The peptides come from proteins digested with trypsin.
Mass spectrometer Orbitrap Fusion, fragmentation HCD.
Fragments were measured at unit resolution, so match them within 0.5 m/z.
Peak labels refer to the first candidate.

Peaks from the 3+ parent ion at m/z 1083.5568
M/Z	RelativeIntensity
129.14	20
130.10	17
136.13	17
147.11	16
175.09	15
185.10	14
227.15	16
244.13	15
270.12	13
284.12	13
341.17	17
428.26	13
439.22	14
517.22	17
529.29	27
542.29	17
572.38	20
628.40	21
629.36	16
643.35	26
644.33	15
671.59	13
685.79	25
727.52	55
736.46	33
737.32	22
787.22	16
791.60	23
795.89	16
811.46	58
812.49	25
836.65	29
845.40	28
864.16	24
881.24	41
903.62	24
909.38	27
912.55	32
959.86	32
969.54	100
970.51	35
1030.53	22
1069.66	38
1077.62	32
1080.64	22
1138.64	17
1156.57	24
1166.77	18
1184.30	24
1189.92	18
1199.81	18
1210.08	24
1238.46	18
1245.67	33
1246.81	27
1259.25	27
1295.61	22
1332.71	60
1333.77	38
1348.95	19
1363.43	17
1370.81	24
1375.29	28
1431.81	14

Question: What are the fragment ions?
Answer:
147.11  y1
542.29  y4
643.35  y5
811.46  y7
912.55  y8
969.54  y9
1245.67  y11
1332.71  y12
1431.81  y13
341.17  b3
428.26  b4
529.29  b5
1069.66  b10
1156.57  b11
1370.81  b13
685.79  b13^2
736.46  b14^2
845.40  b16^2
881.24  b17^2
909.38  b18^2
836.65  b16-H2O^2
1259.25  b25-H2O^2
129.14  a1 or y1-H2O
1077.62  p-H2O^3
136.13  immonium Y
812.49  y7 M+1
970.51  y9 M+1
1246.81  y11 M+1
1333.77  y12 M+1

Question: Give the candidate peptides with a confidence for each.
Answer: {"RAISTPENSISDVTFAAGVSYIGTPATFFTK": "secure"}

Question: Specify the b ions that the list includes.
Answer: b3, b4, b5, b10, b11, b13, b14, b16, b17 and b18.